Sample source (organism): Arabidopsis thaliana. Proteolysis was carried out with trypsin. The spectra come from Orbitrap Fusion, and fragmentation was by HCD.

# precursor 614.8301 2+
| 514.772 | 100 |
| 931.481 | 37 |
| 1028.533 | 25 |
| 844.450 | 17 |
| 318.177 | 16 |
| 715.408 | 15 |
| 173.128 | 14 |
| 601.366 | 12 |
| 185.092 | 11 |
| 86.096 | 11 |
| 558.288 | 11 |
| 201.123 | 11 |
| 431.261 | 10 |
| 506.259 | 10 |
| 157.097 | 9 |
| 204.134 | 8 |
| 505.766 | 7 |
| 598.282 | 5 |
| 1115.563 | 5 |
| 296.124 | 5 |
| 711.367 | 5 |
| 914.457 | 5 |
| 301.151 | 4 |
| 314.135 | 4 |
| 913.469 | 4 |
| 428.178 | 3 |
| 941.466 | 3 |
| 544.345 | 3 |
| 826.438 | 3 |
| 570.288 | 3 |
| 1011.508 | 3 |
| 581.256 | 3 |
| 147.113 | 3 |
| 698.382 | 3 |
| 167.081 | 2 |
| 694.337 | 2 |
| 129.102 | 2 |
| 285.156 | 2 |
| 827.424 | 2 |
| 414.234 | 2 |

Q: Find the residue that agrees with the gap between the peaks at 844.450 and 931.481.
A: The residue mass of serine (S) is 87.032, which matches the gap of 87.031.

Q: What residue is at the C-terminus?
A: Lysine (K).

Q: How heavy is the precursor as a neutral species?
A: Take the m/z, subtract 1.00728, multiply what remains by 2, and you get 1227.646 Da.

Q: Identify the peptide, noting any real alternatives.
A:
1. ISPSENGLINGK (0.99)

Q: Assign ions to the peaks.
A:
mz,ion
86.096,imm L/I
129.102,y1-H2O
147.113,y1
157.097,int(SP-CO)
167.081,int(SP-H2O)
173.128,a2
185.092,int(SP)
201.123,b2
204.134,y2
285.156,int(NGL)
296.124,int(PSE-H2O)
301.151,y3-NH3
314.135,int(PSE)
318.177,y3
414.234,y4-NH3
428.178,int(PSEN)
431.261,y4
505.766,y10-H2O^2
506.259,y10-NH3^2
514.772,y10^2
544.345,y5
558.288,y11^2
598.282,int(PSENGL)
601.366,y6
698.382,y7-NH3
715.408,y7
826.438,y8-H2O
827.424,y8-NH3
844.450,y8
913.469,y9-H2O
914.457,y9-NH3
931.481,y9
1011.508,y10-NH3
1028.533,y10
1115.563,y11

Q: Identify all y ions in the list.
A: y1, y2, y3, y4, y5, y6, y7, y8, y9, y10 and y11.

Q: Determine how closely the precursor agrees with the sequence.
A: The computed m/z is 614.8302; the error is therefore -0.2 ppm.